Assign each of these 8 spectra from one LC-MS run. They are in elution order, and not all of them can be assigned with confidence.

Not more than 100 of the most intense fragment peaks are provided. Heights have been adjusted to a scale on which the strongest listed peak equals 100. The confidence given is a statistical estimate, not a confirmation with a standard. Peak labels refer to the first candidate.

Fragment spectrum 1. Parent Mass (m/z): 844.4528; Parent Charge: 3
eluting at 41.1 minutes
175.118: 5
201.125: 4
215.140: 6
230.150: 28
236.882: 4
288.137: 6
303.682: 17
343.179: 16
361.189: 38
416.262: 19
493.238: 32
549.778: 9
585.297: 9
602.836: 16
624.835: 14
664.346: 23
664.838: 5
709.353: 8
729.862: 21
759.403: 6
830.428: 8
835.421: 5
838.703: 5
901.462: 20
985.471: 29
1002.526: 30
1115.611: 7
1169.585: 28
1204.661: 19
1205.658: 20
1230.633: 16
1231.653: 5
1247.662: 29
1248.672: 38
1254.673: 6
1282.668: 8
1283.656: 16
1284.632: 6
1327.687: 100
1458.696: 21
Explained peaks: y1 +R = 175.12; y4 +AAV = 416.26; y7 +DLD = 759.40; y8 +A = 830.43; y9 +A = 901.46; y10 +T = 1002.53; y11 +L = 1115.61; y12 +D = 1230.63; y13 +P = 1327.69; y13(2+) = 664.35; y14(2+) +M = 729.86; y16-H2O(2+) = 835.42; int(TKM-H2O) = 343.18; int(TKM) = 361.19
Best match: AQAEEIAKTKMPDLTAADLDAAVR picked at isotope +3
Reliability: probable, 85%
Formula: C107H182N30O38S
Bonds covered: 10 of 23

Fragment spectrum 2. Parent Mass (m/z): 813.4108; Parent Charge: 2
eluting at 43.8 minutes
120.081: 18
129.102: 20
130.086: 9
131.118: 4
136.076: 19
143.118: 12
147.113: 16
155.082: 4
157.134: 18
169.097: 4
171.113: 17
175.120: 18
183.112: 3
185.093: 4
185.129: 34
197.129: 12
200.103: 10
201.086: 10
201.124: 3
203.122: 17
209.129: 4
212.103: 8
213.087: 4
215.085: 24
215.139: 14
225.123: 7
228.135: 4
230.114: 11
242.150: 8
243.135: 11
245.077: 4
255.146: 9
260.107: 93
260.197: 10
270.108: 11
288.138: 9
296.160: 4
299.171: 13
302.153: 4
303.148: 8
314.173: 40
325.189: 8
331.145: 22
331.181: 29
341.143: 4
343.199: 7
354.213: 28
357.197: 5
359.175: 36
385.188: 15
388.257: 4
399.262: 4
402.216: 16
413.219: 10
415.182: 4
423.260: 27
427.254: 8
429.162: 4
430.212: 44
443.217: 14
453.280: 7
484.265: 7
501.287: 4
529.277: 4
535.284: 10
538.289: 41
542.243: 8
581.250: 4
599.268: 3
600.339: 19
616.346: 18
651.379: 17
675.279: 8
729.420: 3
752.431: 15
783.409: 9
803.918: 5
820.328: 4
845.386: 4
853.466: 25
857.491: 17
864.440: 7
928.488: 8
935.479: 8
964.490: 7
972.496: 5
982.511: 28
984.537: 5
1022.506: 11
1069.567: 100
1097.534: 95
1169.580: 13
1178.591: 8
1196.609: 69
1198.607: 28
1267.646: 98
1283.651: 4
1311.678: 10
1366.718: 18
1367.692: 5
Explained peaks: no ion series assigned
Best match: no reliable match

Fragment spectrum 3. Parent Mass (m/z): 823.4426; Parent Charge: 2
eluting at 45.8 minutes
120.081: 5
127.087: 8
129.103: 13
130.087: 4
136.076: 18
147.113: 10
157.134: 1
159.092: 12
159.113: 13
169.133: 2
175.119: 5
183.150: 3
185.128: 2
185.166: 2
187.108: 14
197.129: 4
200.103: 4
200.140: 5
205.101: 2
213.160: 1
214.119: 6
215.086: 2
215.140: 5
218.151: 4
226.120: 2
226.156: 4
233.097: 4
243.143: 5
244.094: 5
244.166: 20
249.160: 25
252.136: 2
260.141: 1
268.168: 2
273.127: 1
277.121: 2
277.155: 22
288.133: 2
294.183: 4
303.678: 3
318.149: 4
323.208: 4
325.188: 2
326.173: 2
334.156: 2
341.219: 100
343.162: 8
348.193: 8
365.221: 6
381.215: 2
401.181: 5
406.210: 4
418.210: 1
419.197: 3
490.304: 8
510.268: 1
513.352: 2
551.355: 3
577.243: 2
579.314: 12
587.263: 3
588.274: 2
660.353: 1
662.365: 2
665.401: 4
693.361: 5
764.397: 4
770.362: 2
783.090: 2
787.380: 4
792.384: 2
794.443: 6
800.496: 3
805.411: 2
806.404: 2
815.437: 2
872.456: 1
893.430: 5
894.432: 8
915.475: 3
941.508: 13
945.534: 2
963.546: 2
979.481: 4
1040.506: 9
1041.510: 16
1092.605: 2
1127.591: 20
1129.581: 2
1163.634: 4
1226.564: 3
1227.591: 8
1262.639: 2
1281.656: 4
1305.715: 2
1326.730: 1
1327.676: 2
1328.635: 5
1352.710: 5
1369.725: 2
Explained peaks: y1 +K = 147.11; y2 +P = 244.17; y3 +P = 341.22; y5 +PI = 551.36; y6 +N = 665.40; y7 +E = 794.44; y8 +F = 941.51; y9 +W = 1127.59; y11 +AK[+43.0058] = 1369.73; b2 +IY = 277.16; b3 +A = 348.19; y1-H2O = 129.10; y1-NH3 = 130.09; y2-H2O = 226.16; y3-H2O = 323.21; y10-NH3 = 1281.66; y11-NH3 = 1352.71; b6-NH3(2+) = 418.21; a2 = 249.16; int(AK[+43.0058]) = 243.14; int(EN) = 244.09; int(FE) = 277.12; int(NPI) = 325.19; int(WF) = 334.16; int(YAK[+43.0058]) = 406.21; int(WFEN) = 577.24; imm F = 120.08; imm Y = 136.08; imm W = 159.09
Best match: IYAK[+43.0058]WFENPIPPK
Reliability: probable, 90%
Formula: C81H116N18O19
Bonds covered: 10 of 12

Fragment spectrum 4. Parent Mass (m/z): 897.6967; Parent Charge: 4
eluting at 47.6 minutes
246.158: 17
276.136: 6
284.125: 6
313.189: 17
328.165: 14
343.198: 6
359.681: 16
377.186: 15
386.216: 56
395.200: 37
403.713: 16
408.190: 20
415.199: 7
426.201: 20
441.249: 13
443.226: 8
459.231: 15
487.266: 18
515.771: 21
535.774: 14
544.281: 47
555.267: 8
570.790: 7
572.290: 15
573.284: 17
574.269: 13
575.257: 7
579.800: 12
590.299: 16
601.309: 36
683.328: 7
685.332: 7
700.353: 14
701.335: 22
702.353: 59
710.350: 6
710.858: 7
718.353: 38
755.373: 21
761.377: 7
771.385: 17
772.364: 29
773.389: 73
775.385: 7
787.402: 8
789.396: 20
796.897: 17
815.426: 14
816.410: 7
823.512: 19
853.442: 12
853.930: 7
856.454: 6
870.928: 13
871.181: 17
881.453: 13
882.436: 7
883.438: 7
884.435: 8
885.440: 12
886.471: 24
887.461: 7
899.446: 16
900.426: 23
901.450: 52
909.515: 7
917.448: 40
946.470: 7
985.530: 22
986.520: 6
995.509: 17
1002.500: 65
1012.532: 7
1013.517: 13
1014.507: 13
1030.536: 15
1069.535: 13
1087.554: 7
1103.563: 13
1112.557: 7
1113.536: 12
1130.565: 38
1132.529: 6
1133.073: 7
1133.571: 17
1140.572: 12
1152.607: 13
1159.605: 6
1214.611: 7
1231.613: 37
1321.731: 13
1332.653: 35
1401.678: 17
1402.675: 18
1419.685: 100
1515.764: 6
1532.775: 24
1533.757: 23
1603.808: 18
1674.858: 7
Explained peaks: y2 +AR = 246.16; y5(2+) +M[+15.9949]SA = 276.14; b4 = 443.23; b5 +F = 590.30; b6 +Q = 718.35; b7 +A = 789.40; b8 +Q = 917.45; b9 +L = 1030.54; b10 +G = 1087.55; y4-H2O = 386.22; y5-CH4SO = 487.27; y6-CH4SO = 601.31; y7-CH4SO = 702.35; y8-CH4SO = 773.39; y9-CH4SO = 901.45; y10-CH4SO = 1002.50; y11-CH4SO = 1130.57; y12-CH4SO = 1231.61; y13-CH4SO = 1332.65; y14-CH4SO = 1419.69; y15-CH4SO = 1532.78; y16-CH4SO = 1603.81; y17-CH4SO = 1674.86; b4-NH3 = 426.20; b5-H2O = 572.29; b6-H2O = 700.35; b6-NH3 = 701.34; b7-H2O = 771.39; b7-NH3 = 772.36; b8-H2O = 899.45; b8-NH3 = 900.43; b9-H2O = 1012.53; b9-NH3 = 1013.52; b10-H2O = 1069.54; b11-H2O = 1140.57; int(AQL) = 313.19; int(QAQ) = 328.17; int(AAIS) = 343.20; int(TFQ) = 377.19; int(QAQL) = 441.25
Best match: QVNTFQAQLGAAQNTFQAAISTTQTQATNM[+15.9949]SAAR picked at isotope +2
Reliability: favoured, 75%
Other contenders: QVNTFQAQLGAAQNTFQAAISTTQTQATN[+0.9840]M[+15.9949]SAAR picked at isotope +1 (outside chance, 5%)

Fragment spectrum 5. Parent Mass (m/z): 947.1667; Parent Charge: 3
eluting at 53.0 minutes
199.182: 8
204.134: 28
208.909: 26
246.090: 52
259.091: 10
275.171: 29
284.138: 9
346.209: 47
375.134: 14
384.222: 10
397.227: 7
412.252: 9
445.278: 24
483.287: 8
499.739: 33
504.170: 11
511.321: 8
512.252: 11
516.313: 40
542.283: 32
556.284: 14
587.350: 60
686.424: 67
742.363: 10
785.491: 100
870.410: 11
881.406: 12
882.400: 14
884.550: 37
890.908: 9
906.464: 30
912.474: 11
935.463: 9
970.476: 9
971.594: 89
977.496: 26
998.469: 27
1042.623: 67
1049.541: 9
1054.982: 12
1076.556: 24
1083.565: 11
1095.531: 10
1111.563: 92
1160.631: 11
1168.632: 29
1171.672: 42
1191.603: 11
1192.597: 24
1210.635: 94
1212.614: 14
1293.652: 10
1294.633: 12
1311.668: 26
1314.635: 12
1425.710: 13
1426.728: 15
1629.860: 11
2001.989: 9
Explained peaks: y2 +GK = 204.13; y3 +A = 275.17; y4 +A = 346.21; y5 +V = 445.28; y6 +A = 516.31; y7 +A = 587.35; y8 +V = 686.42; y9 +V = 785.49; y10 +V = 884.55; y11 +S = 971.59; y12 +A = 1042.62; y13 +E = 1171.67; y18 = 1629.86; y24(2+) = 1168.63; b2 +[+43.0058]-AM = 246.09; b3 +E = 375.13; b4 +E = 504.17; b7 +PLR = 870.41; b8 +Q = 998.47; b8(2+) = 499.74; b9 +I = 1111.56; b9(2+) = 556.28; b10 +V = 1210.64; b11 +T = 1311.67; b12 +N = 1425.71; b10-H2O = 1192.60; b11-H2O = 1293.65; b11-NH3 = 1294.63; b16-NH3(2+) = 890.91; a8 = 970.48; a9 = 1083.57; int(EE) = 259.09
Best match: [+43.0058]-AMEEPLRQIVTNGGEEASVVVAAVAAGK
Reliability: favoured, 75%

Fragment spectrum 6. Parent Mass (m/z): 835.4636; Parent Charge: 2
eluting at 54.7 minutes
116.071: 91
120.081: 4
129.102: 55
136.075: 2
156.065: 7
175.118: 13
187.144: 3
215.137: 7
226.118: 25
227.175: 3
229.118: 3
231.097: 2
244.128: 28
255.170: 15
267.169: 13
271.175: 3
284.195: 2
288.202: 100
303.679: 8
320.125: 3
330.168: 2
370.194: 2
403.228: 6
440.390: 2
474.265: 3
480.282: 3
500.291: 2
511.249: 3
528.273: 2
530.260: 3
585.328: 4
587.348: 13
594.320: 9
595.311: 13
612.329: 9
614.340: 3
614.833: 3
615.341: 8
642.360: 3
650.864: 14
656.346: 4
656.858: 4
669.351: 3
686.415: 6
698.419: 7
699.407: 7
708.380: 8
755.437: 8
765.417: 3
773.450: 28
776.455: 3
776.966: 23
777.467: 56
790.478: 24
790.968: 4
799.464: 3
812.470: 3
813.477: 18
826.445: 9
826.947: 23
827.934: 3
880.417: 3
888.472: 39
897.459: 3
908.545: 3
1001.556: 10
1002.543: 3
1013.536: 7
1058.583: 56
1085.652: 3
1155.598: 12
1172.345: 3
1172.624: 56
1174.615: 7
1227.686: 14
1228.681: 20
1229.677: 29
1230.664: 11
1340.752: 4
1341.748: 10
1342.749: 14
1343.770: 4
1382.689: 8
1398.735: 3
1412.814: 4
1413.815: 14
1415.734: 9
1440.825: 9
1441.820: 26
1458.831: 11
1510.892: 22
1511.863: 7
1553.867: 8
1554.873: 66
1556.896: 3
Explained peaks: y1 +R = 175.12; y2 +L = 288.20; y3 +D = 403.23; y4 +A = 474.27; y5 +L = 587.35; y6 +V = 686.42; y7 +S = 773.45; y8 +D = 888.47; y9 +I = 1001.56; y10 +G = 1058.58; y11 +N = 1172.62; y12(2+) +K = 650.86; y13 +D = 1415.73; y13(2+) = 708.38; b2 +[+27.9949]-LI = 255.17; b3 +D = 370.19; b5 +KN = 612.33; b6 +G = 669.35; b8 +ID = 897.46; b13 = 1382.69; y2-NH3 = 271.18; y7-H2O = 755.44; y11-NH3 = 1155.60; y13-NH3 = 1398.74; b4-H2O = 480.28; b5-H2O = 594.32; b5-NH3 = 595.31; b7-NH3 = 765.42; a2 = 227.18; parent-H2O(2+) = 826.45; parent-NH3(2+) = 826.95; int(VLA) = 284.20
Best match: [+27.9949]-LIDKNGIDSVLADLR
Reliability: probable, 85%
Formula: C72H124N20O25
Bonds covered: 13 of 14

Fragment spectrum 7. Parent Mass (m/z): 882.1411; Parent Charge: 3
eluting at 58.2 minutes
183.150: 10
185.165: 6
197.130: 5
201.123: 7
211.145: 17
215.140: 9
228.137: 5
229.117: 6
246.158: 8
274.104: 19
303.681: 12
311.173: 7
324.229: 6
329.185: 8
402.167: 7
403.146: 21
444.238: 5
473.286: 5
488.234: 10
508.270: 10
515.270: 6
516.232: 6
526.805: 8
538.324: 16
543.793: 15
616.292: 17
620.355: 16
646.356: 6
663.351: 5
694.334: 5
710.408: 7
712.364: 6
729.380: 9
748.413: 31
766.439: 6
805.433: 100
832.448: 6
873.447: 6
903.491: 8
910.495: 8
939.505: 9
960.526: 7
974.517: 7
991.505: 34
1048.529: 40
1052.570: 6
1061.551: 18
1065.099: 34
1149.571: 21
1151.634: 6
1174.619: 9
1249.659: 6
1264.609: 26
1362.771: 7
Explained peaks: y2 +AR = 246.16; y4 +NI = 473.29; y5 +F = 620.36; y7 +GA = 748.41; y8 +G = 805.43; y9 +W = 991.51; y10 +G = 1048.53; y11 +T = 1149.57; y12 +D = 1264.61; b2 +IT = 215.14; b3 +N = 329.19; b6 +ATD = 616.29; b7 +L = 729.38; b9 +PL = 939.51; b2-H2O = 197.13; b3-H2O = 311.17; b7-NH3 = 712.36; b12-NH3 = 1249.66; b13-NH3 = 1362.77; int(LP-CO) = 183.15; int(DL-CO) = 201.12; int(LP) = 211.15; int(NI) = 228.14; int(DL) = 229.12; int(DTG) = 274.10; int(LPL) = 324.23; int(PLLVD) = 538.32
Best match: ITNATDLPLLVDIDTGWGGAFNIAR picked at isotope +1
Reliability: secure, 99%
Formula: C119H187N31O37
Bonds covered: 14 of 24

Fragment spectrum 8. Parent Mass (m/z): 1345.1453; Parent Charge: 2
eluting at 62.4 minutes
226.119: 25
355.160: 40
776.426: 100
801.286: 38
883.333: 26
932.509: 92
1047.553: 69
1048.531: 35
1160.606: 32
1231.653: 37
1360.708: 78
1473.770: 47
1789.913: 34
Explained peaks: y8 = 776.43; y10 +GV = 932.51; y11 +D = 1047.55; y12 +L = 1160.61; y13 +A = 1231.65; y14 +E = 1360.71; y15 +L = 1473.77; b7 = 801.29; b8-NH3 = 883.33; int(PQ) = 226.12; int(PQE) = 355.16
Best match: DDDPQETVEWLEALDGVISSVGTGR picked at isotope +1
Reliability: probable, 90%
Formula: C114H178N30O45
Bonds covered: 8 of 24

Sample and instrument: The sample was obtained from Burkholderia sp. H5.7(2011). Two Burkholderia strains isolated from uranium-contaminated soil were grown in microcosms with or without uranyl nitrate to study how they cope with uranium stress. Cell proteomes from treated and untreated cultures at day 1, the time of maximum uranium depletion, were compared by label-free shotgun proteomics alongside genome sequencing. Experimental condition: strain: SRS-46; genome: SAMN08567954; material: cells; treatment: untreated (no uranium); dose: 0 µM uranium; time: 1 day; medium: 4 M medium with 0.04% yeast extract. Cleavage enzyme: trypsin. Note that the instrument was Q Exactive.